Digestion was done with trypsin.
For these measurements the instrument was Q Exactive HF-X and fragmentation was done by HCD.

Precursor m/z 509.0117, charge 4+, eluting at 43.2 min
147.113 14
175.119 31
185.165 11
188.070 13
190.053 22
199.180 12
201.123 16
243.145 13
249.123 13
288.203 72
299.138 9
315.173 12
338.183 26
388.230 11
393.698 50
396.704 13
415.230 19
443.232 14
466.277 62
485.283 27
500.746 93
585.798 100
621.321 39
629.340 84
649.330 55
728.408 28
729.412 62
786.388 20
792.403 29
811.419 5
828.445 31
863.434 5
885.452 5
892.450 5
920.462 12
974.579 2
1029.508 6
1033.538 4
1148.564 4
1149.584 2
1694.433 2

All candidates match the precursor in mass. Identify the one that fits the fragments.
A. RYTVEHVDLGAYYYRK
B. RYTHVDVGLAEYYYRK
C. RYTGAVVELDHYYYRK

Choice A, RYTVEHVDLGAYYYRK. Matched b and y ions: 18 for A, 7 for B and 7 for C.

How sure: 0.99
Ion assignments:
147.113: y1
201.123: int. TV
315.173: y4++
393.698: b6++
396.704: y5++
443.232: b7++
466.277: y3
500.746: b8++
585.798: b10++
621.321: b11++
629.340: y4
649.330: b5
786.388: b6
792.403: y5
863.434: y6
885.452: b7
920.462: y7
1033.538: y8
1148.564: y9